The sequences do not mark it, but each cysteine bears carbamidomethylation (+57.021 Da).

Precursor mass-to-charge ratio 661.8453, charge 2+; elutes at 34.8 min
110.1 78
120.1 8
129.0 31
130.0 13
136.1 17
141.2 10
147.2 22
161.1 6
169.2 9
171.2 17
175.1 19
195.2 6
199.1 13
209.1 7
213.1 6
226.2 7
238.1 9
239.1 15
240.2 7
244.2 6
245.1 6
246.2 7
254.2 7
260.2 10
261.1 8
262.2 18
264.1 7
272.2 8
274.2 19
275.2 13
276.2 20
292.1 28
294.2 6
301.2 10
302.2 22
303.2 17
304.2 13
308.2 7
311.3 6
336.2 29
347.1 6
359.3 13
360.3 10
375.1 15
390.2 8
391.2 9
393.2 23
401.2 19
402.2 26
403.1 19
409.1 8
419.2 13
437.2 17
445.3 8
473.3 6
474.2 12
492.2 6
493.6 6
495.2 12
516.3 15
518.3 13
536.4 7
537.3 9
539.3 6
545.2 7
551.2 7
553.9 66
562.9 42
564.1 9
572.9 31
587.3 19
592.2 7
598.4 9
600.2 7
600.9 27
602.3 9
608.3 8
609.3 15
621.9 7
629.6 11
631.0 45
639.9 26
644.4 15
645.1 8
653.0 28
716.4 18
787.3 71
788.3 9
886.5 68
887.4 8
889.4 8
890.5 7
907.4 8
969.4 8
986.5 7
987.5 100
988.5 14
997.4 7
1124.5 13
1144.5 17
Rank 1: (+26.02)-TAHTVAENALNR
Reliability: good
Precursor error: +1.7 ppm; Intensity explained: 44%; Bonds covered: 10 of 11; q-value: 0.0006; From protein: Uncharacterized protein (SPN3US_0115, G5DEK8); Position in protein: 21-32; Organism: Salmonella phage; Order not shown by the fragments: L10-N11
Ions assigned: 110.1: H immonium | 175.1: y1 | 199.1: b2 | 272.2: y2-17 | 308.2: a3 | 336.2: b3 | 402.2: y3 | 409.1: a4 | 419.2: b4-18 | 437.2: b4 | 473.3: y4 | 518.3: b5-18 | 536.4: b5 | 553.9: y10-18(2+) | 562.9: y10(2+) | 587.3: y5 | 598.4: y11(2+) | 653.0: prec-18(2+) | 716.4: y6 | 787.3: y7 | 788.3: y7 M+1 | 886.5: y8 | 887.4: y8 M+1 | 987.5: y9 | 988.5: y9 M+1 | 1124.5: y10

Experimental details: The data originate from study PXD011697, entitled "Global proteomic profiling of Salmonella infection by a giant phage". organism=Salmonella phage SPN3US. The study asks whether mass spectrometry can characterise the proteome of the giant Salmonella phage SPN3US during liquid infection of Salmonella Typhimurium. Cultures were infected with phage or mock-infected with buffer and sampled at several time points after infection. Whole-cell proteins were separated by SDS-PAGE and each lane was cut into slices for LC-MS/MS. Sample conditions: material: cells; medium: M9CA medium with glucose. The proteins underwent trypsin digestion. Spectrometer: Orbitrap Fusion Lumos. The fragment scans are low resolution (about ±0.5 m/z).